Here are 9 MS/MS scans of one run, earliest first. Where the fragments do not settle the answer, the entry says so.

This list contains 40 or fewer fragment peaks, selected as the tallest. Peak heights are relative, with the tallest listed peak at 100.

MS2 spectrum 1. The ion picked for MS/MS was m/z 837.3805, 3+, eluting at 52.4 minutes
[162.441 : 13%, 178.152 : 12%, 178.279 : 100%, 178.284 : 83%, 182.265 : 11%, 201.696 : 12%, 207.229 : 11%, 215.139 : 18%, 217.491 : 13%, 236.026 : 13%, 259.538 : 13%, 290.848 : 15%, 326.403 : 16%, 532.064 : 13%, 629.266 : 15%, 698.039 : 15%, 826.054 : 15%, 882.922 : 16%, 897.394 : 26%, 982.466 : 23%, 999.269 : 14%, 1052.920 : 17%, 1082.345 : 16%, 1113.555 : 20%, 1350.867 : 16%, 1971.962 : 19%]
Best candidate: no reliable match
Neutral mass: 2509.120 Da

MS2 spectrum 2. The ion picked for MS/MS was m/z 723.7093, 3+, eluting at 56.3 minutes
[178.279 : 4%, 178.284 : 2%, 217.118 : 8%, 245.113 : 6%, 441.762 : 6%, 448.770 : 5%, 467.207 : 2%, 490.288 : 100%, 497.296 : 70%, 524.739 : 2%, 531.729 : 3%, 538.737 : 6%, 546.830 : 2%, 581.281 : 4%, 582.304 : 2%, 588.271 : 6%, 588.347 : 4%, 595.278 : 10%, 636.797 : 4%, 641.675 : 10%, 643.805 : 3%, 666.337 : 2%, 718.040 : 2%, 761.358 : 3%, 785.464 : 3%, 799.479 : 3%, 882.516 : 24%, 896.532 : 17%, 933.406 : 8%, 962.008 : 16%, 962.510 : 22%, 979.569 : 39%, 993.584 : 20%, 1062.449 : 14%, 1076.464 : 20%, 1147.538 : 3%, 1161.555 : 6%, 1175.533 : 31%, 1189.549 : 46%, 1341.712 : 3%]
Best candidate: unknown
Neutral mass: 2168.106 Da

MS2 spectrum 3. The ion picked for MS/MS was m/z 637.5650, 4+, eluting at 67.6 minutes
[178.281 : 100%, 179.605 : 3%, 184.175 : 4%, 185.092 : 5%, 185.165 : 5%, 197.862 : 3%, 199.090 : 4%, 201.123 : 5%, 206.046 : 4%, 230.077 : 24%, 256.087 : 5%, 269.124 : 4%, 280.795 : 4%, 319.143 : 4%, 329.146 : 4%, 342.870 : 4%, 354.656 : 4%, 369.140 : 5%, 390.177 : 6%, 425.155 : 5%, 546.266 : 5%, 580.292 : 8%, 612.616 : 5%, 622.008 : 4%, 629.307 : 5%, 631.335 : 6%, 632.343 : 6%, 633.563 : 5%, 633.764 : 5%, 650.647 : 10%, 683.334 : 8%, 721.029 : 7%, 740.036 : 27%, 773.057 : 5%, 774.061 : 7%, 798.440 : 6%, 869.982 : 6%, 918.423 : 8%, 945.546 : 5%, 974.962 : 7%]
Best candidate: unassigned
Neutral mass: 2546.231 Da

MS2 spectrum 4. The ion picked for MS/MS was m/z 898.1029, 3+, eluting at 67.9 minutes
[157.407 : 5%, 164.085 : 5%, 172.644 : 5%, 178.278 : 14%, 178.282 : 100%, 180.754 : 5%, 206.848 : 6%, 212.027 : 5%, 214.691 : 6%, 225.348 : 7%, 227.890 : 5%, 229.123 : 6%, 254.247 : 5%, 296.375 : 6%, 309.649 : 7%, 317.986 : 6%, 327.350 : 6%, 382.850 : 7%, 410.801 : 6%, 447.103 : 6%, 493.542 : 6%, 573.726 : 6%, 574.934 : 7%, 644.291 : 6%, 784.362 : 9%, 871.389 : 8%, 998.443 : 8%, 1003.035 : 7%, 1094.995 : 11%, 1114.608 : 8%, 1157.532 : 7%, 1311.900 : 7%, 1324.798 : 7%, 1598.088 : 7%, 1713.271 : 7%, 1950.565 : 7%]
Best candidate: not identified
Neutral mass: 2691.287 Da

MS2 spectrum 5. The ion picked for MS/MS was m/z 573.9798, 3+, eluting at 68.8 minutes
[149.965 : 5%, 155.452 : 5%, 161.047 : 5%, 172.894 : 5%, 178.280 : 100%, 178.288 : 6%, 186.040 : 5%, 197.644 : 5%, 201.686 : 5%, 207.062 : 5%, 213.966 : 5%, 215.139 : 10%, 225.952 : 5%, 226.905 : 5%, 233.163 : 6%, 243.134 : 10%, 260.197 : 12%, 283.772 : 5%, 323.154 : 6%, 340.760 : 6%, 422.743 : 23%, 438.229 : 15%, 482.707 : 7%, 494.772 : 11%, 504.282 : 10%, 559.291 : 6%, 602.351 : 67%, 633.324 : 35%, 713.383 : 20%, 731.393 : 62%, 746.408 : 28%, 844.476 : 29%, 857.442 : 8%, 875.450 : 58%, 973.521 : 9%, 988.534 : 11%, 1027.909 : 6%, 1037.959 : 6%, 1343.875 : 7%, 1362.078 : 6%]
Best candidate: unknown
Neutral mass: 1718.918 Da

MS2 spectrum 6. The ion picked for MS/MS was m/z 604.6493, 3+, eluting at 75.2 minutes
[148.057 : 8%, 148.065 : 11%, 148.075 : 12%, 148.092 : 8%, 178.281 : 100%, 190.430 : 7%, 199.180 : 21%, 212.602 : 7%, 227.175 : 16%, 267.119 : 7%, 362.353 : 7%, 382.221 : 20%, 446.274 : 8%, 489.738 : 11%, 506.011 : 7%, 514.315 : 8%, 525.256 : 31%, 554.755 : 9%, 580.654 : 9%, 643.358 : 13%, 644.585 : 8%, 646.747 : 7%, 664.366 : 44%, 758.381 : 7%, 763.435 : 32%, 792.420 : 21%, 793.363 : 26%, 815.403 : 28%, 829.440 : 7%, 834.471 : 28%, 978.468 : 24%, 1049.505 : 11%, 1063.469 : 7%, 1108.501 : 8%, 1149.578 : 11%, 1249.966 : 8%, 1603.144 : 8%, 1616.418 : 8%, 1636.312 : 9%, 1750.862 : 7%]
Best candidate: DIAFNAGAAFALVAVSM(ox)K (40%)
Neutral mass: 1810.926 Da
Ions assigned: 382.221 y7^2, 763.435 y7, 792.420 y16^2, 834.471 y8, 978.468 b10, 1049.505 b11

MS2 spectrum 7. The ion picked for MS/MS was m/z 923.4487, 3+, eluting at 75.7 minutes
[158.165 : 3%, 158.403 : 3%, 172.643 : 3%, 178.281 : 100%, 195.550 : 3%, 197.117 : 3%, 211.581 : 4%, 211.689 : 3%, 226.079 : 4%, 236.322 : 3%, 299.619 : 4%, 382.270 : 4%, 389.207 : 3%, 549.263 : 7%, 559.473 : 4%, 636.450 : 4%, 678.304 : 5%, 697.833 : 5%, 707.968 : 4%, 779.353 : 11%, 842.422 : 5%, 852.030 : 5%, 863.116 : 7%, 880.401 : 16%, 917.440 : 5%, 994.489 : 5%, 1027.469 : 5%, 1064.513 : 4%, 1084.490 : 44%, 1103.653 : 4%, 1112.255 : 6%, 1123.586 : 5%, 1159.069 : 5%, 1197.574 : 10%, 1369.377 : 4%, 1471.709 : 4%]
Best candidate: no reliable match
Neutral mass: 2767.324 Da

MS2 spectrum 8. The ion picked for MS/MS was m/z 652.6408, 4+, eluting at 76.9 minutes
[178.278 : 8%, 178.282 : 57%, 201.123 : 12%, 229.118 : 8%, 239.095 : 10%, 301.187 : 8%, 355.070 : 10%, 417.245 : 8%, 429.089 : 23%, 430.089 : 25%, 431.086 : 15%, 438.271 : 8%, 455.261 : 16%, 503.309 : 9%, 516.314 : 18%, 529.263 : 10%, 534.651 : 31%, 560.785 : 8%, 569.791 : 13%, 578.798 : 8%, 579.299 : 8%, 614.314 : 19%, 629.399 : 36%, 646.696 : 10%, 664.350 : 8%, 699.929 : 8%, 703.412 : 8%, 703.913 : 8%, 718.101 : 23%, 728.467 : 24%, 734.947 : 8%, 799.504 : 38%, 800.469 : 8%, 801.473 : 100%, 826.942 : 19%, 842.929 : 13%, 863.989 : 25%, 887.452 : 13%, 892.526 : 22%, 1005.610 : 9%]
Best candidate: unassigned
Neutral mass: 2606.534 Da

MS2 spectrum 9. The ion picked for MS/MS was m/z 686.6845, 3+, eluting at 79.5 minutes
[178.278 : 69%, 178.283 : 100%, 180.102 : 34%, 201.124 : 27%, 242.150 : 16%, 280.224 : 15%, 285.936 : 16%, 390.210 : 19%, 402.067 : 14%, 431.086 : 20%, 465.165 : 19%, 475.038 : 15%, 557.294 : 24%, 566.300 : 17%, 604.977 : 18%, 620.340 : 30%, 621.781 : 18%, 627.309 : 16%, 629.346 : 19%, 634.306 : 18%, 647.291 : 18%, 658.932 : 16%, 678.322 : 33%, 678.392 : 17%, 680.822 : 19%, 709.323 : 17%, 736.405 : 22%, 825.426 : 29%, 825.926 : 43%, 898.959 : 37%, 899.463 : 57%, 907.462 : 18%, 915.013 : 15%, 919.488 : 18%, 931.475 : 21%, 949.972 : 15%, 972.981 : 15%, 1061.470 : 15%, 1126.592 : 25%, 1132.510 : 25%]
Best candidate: unknown
Neutral mass: 2057.032 Da

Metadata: Sample: Bacillus subtilis subsp. subtilis str. 168. Cells crosslinked in suspension with DSSO, lysed; soluble proteome fractionated by protein SEC into pools; tryptic digestion; crosslinked peptides enriched by SCX and separated by peptide SEC; Orbitrap Fusion Lumos or Q Exactive HF LC-MS/MS. The sample: strain: 168; material: cells, soluble proteome; treatment: in-cell crosslinking with DSSO; extract: crosslinked peptides enriched by cation exchange and size exclusion chromatography. The peptides result from digestion with trypsin. The experiment used Orbitrap Fusion Lumos as its mass spectrometer.